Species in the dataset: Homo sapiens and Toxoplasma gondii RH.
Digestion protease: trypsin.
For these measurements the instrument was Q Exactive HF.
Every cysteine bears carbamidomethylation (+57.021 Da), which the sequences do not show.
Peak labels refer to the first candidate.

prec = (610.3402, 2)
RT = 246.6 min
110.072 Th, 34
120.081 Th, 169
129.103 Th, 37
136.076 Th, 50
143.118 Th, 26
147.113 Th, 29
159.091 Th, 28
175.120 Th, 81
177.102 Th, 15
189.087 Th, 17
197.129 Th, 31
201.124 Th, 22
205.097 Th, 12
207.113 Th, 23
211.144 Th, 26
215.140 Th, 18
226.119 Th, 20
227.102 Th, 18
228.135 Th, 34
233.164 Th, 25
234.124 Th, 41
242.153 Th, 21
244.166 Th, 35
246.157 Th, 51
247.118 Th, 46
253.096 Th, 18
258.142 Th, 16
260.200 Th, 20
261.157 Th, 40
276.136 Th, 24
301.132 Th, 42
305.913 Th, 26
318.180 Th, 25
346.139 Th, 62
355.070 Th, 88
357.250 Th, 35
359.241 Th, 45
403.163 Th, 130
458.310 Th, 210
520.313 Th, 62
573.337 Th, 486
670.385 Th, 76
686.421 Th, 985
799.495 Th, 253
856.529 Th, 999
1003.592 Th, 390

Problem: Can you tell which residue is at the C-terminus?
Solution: The residue is arginine (R).

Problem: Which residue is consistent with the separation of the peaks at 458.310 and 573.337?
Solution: Between the peaks lies a gap of 115.027, matching aspartate (D), for which the residue mass is 115.027.

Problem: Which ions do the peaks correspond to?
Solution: y1 +R (175.120); y2 +A (246.157); y3 +L (359.241); y4 +V (458.310); y5 +D (573.337); y6 +L (686.421); y8 +GL (856.529); y9 +F (1003.592); b3-H2O (346.139); b4-H2O (403.163); a2 (189.087); internal FG-CO (177.102); internal FG (205.097); internal FGL (318.180); immonium F (120.081)

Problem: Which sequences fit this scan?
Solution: ESFGLLDVLAR (99%)

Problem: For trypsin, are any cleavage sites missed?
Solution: None were missed.

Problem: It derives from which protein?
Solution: Mediator of RNA polymerase II transcription subunit 7 (BN1205_107740, B6KRB7, Toxoplasma gondii), residues 163 to 173.

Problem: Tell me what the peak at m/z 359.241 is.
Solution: For m/z 359.241, the assignment is y3: the last 3 residues (LAR), charge 1+.

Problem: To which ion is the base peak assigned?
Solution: m/z 856.529 is y8: the last 8 residues (GLLDVLAR), charge 1+.